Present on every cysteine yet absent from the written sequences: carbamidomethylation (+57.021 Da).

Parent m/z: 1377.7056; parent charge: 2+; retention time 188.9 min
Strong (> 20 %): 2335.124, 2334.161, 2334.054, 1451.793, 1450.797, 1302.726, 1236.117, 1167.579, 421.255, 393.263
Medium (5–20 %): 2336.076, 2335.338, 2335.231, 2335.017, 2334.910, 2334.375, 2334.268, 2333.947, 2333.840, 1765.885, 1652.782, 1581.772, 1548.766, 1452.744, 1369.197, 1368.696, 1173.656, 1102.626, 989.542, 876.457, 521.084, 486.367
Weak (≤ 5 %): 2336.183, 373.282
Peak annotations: 373.282 (y3), 393.263 (a4), 421.255 (b4), 486.367 (y4), 876.457 (b9), 989.542 (b10), 1102.626 (b11), 1167.579 (y21++), 1173.656 (b12), 1236.117 (y22++), 1302.726 (b13), 1368.696 (precursor-H2O++), 1369.197 (precursor-NH3++), 1581.772 (y13), 1652.782 (y14), 1765.885 (y15), 2334.161 (y21)
Possible identities:
1. AIVHPATGEILAECNTEMTTELLIK 90%
Elemental formula: C119H200N30O40S2 | Calculated mass: 2753.3980 Da | Error: -0.5 ppm | Matched intensity: 62% | Backbone bonds with an ion: 9 of 24 | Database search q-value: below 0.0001 | Taxon: Pseudomonas putida | Neutral mass: 2753.397 Da

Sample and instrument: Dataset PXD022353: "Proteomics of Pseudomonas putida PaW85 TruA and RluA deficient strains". The sample was taken from Pseudomonas putida KT2440. The sample: strain: PaW85 (KT2440 isogenic); material: whole cells; genotype: wild type; medium: M9 glucose + casamino acids; time: mid-log phase. The peptides come from proteins digested with trypsin. Acquisition was done on LTQ Orbitrap XL.